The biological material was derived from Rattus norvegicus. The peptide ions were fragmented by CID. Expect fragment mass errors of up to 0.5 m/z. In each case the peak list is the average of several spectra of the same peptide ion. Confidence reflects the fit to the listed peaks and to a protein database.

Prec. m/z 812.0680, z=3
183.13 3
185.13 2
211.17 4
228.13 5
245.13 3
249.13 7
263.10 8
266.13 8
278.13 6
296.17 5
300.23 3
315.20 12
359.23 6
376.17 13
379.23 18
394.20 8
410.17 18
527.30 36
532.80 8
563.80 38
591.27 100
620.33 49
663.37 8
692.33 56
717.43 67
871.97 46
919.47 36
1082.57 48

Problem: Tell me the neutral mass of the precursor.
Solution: 2433.182 Da. Working: subtract the proton mass 1.00728 from the m/z, then multiply by 3.

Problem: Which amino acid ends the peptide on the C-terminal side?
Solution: R (arginine).

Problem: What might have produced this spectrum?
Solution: HQQPLLFM[+15.9949]DLLYNLTPDGM[+15.9949]R
Probability: 99%
Also possible: n/a

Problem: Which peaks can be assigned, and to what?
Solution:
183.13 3 unassigned
185.13 2 unassigned
211.17 4 unassigned
228.13 5 unassigned
245.13 3 unassigned
249.13 7 b2-NH3
263.10 8 unassigned
266.13 8 b2
278.13 6 unassigned
296.17 5 y5 2+
300.23 3 unassigned
315.20 12 unassigned
359.23 6 b6 2+
376.17 13 b3-H2O
379.23 18 y3
394.20 8 b3
410.17 18 unassigned
527.30 36 unassigned
532.80 8 y9-H2O 2+
563.80 38 b9 2+
591.27 100 y5
620.33 49 b10 2+
663.37 8 unassigned
692.33 56 y6
717.43 67 b6
871.97 46 b14 2+
919.47 36 y8
1082.57 48 y9

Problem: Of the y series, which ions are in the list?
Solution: y3, y5, y6, y8 and y9.